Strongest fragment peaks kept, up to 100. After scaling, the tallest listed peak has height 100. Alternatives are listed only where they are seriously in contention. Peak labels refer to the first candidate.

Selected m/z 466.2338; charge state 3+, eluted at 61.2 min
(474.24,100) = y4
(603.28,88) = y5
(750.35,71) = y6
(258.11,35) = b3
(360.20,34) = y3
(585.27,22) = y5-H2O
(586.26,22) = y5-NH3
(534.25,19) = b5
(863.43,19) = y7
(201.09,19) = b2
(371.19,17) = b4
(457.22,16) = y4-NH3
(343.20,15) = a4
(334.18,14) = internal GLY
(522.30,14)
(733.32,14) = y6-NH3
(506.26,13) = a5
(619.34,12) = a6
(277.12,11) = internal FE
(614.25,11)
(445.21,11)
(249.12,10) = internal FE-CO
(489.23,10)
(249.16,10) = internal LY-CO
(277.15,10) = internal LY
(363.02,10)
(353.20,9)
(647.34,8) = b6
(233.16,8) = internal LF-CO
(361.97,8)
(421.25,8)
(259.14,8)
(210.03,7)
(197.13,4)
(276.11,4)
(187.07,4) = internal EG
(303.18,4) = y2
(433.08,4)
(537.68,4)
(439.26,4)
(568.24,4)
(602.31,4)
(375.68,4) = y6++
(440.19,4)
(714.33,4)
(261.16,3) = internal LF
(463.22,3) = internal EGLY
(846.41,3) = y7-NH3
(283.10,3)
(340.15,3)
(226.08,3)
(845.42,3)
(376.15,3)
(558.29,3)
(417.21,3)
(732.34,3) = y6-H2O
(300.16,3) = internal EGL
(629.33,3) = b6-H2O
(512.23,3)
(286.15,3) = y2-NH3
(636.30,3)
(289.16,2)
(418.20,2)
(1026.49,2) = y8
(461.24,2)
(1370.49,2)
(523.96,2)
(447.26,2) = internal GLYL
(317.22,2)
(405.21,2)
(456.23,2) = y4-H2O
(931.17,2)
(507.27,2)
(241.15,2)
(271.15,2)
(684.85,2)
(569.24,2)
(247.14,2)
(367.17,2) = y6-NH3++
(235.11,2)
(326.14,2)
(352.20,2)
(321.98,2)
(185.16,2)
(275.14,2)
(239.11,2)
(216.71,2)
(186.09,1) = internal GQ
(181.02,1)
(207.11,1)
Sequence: AEGLYLFENGQR 99%
Modified residues: none | Elemental formula: C62H93N17O20 | Precursor neutral mass: 1395.680 Da

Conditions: The sample under study is from Homo sapiens. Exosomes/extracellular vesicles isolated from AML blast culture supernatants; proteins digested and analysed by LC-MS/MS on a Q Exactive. Experimental condition: material: exosomes (extracellular vesicles) from AML blasts; clinical group: acute myeloid leukemia; method: LC-MS/MS, Q Exactive. Protease used: trypsin. Fragmentation: HCD.